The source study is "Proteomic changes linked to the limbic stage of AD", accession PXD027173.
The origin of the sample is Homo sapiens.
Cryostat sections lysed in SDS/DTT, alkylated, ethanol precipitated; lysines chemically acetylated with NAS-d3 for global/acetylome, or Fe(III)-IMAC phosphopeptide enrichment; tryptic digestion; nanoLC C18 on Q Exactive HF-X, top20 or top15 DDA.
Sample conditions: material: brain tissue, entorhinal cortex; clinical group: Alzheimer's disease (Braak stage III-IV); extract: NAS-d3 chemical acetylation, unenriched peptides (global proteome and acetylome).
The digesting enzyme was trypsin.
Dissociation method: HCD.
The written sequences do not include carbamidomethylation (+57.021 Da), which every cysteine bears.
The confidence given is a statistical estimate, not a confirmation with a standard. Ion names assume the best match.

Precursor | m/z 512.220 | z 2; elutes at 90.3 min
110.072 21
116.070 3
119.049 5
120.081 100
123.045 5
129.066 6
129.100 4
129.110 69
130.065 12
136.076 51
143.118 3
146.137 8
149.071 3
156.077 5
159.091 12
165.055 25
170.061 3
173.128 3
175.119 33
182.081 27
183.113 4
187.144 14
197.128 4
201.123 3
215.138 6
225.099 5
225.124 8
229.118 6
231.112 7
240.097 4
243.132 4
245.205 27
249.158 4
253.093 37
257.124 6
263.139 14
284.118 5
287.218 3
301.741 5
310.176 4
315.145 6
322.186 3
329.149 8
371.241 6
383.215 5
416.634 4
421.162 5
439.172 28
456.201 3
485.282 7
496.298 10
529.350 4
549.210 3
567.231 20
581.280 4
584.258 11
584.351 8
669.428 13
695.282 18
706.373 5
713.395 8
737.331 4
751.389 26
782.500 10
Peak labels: [(110.072, "imm H"), (120.081, "imm F"), (136.076, "imm Y"), (159.091, "imm W"), (182.081, "y1"), (225.099, "a2"), (253.093, "b2"), (257.124, "int. QQ"), (284.118, "b4++"), (315.145, "int. WQ"), (329.149, "y2"), (421.162, "b3-H2O"), (439.172, "b3"), (549.210, "b4-H2O"), (567.231, "b4"), (695.282, "b5")]
What it could be:
* DHWQQFY - 95%
Calculated monoisotopic mass: 1022.4246 Da; Matched intensity: 44%; Backbone bonds with an ion: 5 of 6; Protein's organism: Homo sapiens; Specificity: one end was not made by the enzyme